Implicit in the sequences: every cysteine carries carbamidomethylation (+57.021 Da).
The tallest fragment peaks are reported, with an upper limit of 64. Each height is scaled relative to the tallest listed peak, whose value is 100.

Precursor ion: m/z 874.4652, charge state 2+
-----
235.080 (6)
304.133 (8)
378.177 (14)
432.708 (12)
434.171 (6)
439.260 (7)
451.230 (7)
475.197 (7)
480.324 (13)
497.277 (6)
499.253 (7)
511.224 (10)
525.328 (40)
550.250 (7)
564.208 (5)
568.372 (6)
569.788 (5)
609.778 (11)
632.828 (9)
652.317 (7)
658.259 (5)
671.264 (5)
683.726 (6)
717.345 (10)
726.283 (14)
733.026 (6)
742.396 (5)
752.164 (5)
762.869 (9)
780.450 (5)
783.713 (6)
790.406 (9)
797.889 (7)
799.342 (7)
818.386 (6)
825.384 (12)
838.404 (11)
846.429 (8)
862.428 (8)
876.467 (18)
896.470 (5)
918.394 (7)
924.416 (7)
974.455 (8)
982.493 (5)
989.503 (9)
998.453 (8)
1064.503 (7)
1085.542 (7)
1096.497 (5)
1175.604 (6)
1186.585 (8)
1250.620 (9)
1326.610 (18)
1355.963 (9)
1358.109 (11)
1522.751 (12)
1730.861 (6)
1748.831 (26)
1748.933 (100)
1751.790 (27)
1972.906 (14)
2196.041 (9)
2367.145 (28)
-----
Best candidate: LTVLAPGQPACDPRPR
Match probability: 0.60
Lower-ranked matches: none close
Labelled peaks:
-----
235.080 (6) <n/a>
304.133 (8) <n/a>
378.177 (14) <n/a>
432.708 (12) <n/a>
434.171 (6) <n/a>
439.260 (7) <n/a>
451.230 (7) <n/a>
475.197 (7) <n/a>
480.324 (13) <b5-H2O>
497.277 (6) <n/a>
499.253 (7) <n/a>
511.224 (10) <n/a>
525.328 (40) <y4>
550.250 (7) <n/a>
564.208 (5) <n/a>
568.372 (6) <n/a>
569.788 (5) <n/a>
609.778 (11) <n/a>
632.828 (9) <n/a>
652.317 (7) <y12-H2O^2>
658.259 (5) <n/a>
671.264 (5) <n/a>
683.726 (6) <n/a>
717.345 (10) <n/a>
726.283 (14) <n/a>
733.026 (6) <n/a>
742.396 (5) <n/a>
752.164 (5) <n/a>
762.869 (9) <n/a>
780.450 (5) <b8>
783.713 (6) <n/a>
790.406 (9) <n/a>
797.889 (7) <n/a>
799.342 (7) <n/a>
818.386 (6) <n/a>
825.384 (12) <n/a>
838.404 (11) <n/a>
846.429 (8) <n/a>
862.428 (8) <n/a>
876.467 (18) <n/a>
896.470 (5) <n/a>
918.394 (7) <n/a>
924.416 (7) <n/a>
974.455 (8) <n/a>
982.493 (5) <n/a>
989.503 (9) <n/a>
998.453 (8) <n/a>
1064.503 (7) <n/a>
1085.542 (7) <n/a>
1096.497 (5) <n/a>
1175.604 (6) <n/a>
1186.585 (8) <n/a>
1250.620 (9) <y11>
1326.610 (18) <n/a>
1355.963 (9) <n/a>
1358.109 (11) <n/a>
1522.751 (12) <n/a>
1730.861 (6) <n/a>
1748.831 (26) <n/a>
1748.933 (100) <n/a>
1751.790 (27) <n/a>
1972.906 (14) <n/a>
2196.041 (9) <n/a>
2367.145 (28) <n/a>
-----

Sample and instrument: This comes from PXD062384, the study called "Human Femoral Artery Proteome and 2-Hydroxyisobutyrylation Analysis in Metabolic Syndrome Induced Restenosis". Sample origin: Homo sapiens. Cleaved with trypsin. Spectra from timsTOF Pro. Charge deconvolution was applied to those fragments whose charge was readable.